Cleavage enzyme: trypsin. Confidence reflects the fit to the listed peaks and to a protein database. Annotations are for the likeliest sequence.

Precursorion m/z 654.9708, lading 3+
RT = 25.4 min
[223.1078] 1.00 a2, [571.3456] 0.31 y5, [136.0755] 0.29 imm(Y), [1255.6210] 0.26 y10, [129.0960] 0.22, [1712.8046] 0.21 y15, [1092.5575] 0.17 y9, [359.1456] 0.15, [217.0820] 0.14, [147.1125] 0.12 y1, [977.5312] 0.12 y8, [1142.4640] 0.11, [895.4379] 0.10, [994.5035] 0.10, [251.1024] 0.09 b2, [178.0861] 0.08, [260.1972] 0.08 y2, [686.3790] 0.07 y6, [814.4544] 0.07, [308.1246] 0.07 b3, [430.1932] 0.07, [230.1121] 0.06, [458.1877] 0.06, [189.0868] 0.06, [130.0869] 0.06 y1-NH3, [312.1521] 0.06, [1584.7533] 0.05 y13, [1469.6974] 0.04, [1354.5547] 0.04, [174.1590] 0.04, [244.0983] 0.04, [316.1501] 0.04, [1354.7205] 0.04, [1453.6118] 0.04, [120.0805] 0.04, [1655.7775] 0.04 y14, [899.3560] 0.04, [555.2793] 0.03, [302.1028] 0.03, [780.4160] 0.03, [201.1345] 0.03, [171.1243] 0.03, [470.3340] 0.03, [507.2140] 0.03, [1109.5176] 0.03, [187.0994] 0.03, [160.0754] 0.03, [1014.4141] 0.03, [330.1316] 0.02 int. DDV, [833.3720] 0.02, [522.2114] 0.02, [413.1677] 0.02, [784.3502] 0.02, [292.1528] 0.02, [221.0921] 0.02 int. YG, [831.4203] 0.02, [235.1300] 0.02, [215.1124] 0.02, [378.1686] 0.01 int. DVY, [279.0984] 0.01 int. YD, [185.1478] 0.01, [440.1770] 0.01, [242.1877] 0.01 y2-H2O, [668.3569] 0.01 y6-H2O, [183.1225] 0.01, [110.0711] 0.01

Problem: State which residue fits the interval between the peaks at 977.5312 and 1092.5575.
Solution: Measured gap 115.0263 versus residue mass 115.0269: a match to aspartate (D).

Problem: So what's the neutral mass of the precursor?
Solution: 1961.891 Da, from (m/z − 1.00728) × 3.

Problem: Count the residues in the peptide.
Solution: The peptide is 17 residues long.

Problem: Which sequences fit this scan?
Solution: SYGADDVYDYKDPDVIK
ID confidence: 99%
Apparently also in the isolation window: SEVVDYEVIEK [z=2] - 217.0820 [b2] | 316.1501 [b3] | 780.4160 [y6] | 895.4379 [y7] | 994.5035 [y8]